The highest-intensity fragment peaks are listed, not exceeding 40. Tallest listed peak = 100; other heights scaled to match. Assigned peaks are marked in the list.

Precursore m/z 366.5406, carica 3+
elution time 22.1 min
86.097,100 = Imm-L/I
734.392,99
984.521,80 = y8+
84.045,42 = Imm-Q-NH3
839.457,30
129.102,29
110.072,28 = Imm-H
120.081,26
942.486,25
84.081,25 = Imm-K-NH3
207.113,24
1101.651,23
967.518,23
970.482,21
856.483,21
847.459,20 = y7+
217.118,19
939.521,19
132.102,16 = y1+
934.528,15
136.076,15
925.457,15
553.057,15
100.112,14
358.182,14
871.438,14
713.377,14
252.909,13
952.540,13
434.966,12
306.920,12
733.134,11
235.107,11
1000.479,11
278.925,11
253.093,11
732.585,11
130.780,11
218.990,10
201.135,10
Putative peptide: IHDSTKQRL (fairly confident, 85%)
Molecular formula: C46H80N16O15 | Precursor error: +1.0 ppm | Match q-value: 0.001 | Organism: Homo sapiens

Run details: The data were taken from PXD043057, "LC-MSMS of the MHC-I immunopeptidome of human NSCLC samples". Derived from Homo sapiens. Conditions of this sample: material: lung tumor tissue; clinical group: non-small cell lung carcinoma; extract: MHC class I immunoprecipitation (W6/32), eluted peptides. Protease: none. MS/MS acquired on orbitrap.